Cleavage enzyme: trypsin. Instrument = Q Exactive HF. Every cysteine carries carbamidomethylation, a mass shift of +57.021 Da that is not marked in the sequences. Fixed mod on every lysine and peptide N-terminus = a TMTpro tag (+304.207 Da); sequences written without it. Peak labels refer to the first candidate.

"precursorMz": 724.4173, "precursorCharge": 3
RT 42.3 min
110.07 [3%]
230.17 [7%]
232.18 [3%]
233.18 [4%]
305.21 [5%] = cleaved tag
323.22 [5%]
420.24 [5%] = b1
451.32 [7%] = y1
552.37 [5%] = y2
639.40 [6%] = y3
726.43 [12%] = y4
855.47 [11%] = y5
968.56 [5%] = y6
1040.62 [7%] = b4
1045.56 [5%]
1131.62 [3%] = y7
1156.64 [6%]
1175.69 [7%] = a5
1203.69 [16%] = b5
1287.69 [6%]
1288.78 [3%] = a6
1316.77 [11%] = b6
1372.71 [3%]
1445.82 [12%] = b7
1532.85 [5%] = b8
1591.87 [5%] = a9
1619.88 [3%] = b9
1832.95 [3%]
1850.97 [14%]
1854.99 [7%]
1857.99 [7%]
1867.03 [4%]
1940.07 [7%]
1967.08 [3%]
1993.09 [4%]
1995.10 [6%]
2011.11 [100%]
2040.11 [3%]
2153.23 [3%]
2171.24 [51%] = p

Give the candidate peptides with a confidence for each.
- DKSTYIESSTK	almost certain